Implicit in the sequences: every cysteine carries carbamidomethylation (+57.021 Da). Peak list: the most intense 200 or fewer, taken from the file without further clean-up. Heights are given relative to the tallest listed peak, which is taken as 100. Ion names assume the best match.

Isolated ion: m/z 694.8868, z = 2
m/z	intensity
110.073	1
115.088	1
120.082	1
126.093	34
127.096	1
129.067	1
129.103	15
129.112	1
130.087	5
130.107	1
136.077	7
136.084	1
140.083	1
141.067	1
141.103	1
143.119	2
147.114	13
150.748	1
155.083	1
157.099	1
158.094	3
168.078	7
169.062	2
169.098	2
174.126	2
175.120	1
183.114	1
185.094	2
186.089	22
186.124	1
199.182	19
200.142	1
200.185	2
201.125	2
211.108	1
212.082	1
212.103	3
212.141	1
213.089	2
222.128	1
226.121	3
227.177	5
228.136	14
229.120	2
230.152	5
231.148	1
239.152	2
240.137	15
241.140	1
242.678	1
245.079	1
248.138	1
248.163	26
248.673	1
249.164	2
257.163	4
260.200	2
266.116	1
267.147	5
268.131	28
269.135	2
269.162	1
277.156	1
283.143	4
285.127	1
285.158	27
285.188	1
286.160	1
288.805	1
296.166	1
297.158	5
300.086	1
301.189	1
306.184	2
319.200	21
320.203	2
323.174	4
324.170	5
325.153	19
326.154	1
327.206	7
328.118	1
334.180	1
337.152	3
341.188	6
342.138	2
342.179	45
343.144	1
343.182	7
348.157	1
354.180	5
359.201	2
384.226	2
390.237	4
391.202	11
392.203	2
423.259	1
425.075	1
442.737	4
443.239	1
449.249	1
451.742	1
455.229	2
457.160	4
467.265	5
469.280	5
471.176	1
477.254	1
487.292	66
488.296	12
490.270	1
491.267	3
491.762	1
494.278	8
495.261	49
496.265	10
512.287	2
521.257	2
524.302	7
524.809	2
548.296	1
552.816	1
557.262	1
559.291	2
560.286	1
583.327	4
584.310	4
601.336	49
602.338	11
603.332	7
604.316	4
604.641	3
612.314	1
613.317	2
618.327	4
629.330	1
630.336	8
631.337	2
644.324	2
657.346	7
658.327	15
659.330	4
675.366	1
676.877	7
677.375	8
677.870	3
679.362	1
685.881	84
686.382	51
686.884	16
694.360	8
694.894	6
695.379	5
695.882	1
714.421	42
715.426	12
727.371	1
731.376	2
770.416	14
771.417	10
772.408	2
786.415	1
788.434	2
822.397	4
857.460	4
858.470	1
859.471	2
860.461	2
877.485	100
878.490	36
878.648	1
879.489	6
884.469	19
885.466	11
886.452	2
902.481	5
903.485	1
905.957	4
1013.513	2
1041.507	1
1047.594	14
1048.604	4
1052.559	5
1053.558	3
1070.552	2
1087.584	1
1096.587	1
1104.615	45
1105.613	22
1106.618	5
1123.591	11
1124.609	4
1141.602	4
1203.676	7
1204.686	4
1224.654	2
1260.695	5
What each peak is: 877.485 (y8) | 685.881 (p-H2O(2+)) | 487.292 (y5) | 686.382 (p-H2O(2+)+i) | 601.336 (y6) | 495.261 (b5-NH3) | 342.179 (b4) | 1104.615 (y10) | 714.421 (y7) | 878.490 (y8+i) | 126.093 (imm(K(ac)-NH3)) | 268.131 (b3-NH3) | 285.158 (b3) | 248.163 (y2) | 186.089 (b2) | 1105.613 (y10+i) | 319.200 (y3) | 884.469 (b8-H2O) | 325.153 (b4-NH3) | 686.884 (p-H2O(2+)+2i) | 240.137 (internal-PAA) | 129.103 (y1-H2O) | 658.327 (b6-NH3) | 228.136 (internal-GK(+42.01)) | 1047.594 (y9) | 147.114 (y1) | 715.426 (y7+i) | 488.296 (y5+i) | 885.466 (b8-H2O+i) | 602.338 (y6+i) | 1123.591 (b11-H2O) | 391.202 (internal-GK(+42.01)Y) | 496.265 (b5-NH3+i) | 494.278 (b5-H2O) | 136.077 (imm(Y)) | 168.078 (b2-H2O) | 327.206 (internal-VGK(+42.01)) | 1203.676 (y11) | 524.302 (y9(2+)) | 343.182 (b4+i) | 657.346 (b6-H2O) | 879.489 (y8+2i) | 354.180 (internal-NPAA) | 267.147 (b3-H2O) | 324.170 (b4-H2O) | 1106.618 (y10+2i) | 469.280 (y5-H2O) | 1260.695 (y12) | 130.087 (y1-NH3) | 230.152 (y2-H2O) | 1052.559 (b10-H2O) | 902.481 (b8) | 257.163 (a3) | 1048.604 (y9+i) | 390.237 (y4) | 442.737 (b8-H2O(2+)) | 1204.686 (y11+i) | 584.310 (y6-NH3) | 1141.602 (b11) | 583.327 (y6-H2O) | 659.330 (b6-NH3+i) | 283.143 (internal-NPA) | 491.267 (b9-H2O(2+)) | 1053.558 (b10-H2O+i) | 158.094 (a2) | 212.103 (internal-NP) | 859.471 (y8-H2O) | 169.098 (internal-PA) | 249.164 (internal-YI-CO) | 384.226 (internal-GVGK(+42.01)) | 512.287 (b5) | 392.203 (internal-GK(+42.01)Y+i) | 269.135 (b3-NH3+i) | 860.461 (y8-NH3) | 169.062 (b2-NH3) | 613.317 (b12-NH3(2+)) | 1224.654 (b12-H2O) | 788.434 (b7) | 306.184 (internal-K(+42.01)Y-CO) | 143.119 (imm(K(ac))) | 320.203 (y3+i) | 903.485 (b8+i) | 127.096 (imm(K(ac)-NH3)+i) | 1087.584 (y10-NH3) | 286.160 (b3+i) | 491.762 (b9-NH3(2+)) | 490.270 (internal-VGK(+42.01)Y) | 241.140 (internal-PAA+i) | 200.142 (internal-GK(+42.01)-CO) | 552.816 (y10(2+)) | 451.742 (b8(2+)) | 301.189 (y3-H2O) | 277.156 (internal-YI) | 334.180 (internal-K(+42.01)Y) | 326.154 (b4-NH3+i) | 443.239 (b8-H2O(2+)+i) | 157.099 (internal-GV) | 141.103 (internal-PA-CO) | 130.107 (y1-H2O+i)
Sequence: QGVGK(+42.01)YINPAATK
Reliability: 99%
Mods: acetylation on K5
Calculated mass: 1387.7460 Da
Precursor mass error: +9.4 ppm
Cleavages seen: 12 of 12
Protein's organism: Homo sapiens

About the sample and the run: Material from Homo sapiens was analysed. The protease here was trypsin. How were the ions fragmented? By HCD.